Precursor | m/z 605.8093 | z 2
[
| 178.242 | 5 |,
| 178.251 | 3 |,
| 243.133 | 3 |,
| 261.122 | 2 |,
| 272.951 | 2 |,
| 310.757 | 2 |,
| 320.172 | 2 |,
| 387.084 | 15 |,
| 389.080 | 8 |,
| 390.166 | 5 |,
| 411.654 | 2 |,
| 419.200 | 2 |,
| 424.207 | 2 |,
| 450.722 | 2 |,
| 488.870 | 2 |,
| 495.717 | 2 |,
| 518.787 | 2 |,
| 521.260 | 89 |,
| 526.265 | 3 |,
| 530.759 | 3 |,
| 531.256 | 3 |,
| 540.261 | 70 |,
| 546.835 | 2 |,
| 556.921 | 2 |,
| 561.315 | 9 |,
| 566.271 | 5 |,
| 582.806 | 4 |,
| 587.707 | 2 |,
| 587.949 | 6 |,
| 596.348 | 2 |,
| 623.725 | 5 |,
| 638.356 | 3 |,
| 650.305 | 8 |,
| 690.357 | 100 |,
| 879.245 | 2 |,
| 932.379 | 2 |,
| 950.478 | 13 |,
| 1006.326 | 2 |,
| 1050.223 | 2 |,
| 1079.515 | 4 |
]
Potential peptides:
1) YRQLEPYEL | 0.99
Mods: none; Formula: C56H83N13O17; Calculated monoisotopic mass: 1209.6030 Da; Mass error: +0.9 ppm; Intensity explained: 77%; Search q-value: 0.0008; Source protein: Corticotropin-releasing factor-binding protein (CRHBP, P24387); Position in protein: 298-306; Species: Homo sapiens; Residues whose order the peaks leave open: Y1-R2, Q3-L4
Peak identities:
[
| 178.242 | 5 | "?",
| 178.251 | 3 | "?",
| 243.133 | 3 | "y2-H2O",
| 261.122 | 2 | "int. PY",
| 272.951 | 2 | "?",
| 310.757 | 2 | "?",
| 320.172 | 2 | "b2",
| 387.084 | 15 | "?",
| 389.080 | 8 | "?",
| 390.166 | 5 | "int. EPY",
| 411.654 | 2 | "?",
| 419.200 | 2 | "?",
| 424.207 | 2 | "y3",
| 450.722 | 2 | "?",
| 488.870 | 2 | "?",
| 495.717 | 2 | "?",
| 518.787 | 2 | "?",
| 521.260 | 89 | "y4",
| 526.265 | 3 | "?",
| 530.759 | 3 | "?",
| 531.256 | 3 | "b8-H2O^2",
| 540.261 | 70 | "b8^2",
| 546.835 | 2 | "?",
| 556.921 | 2 | "?",
| 561.315 | 9 | "b4",
| 566.271 | 5 | "?",
| 582.806 | 4 | "?",
| 587.707 | 2 | "?",
| 587.949 | 6 | "?",
| 596.348 | 2 | "?",
| 623.725 | 5 | "?",
| 638.356 | 3 | "?",
| 650.305 | 8 | "y5",
| 690.357 | 100 | "b5",
| 879.245 | 2 | "?",
| 932.379 | 2 | "?",
| 950.478 | 13 | "b7",
| 1006.326 | 2 | "?",
| 1050.223 | 2 | "?",
| 1079.515 | 4 | "b8"
]

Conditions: The sample comes from Homo sapiens. Sample preparation did not include digestion with a protease. MS/MS fragmentation: CID.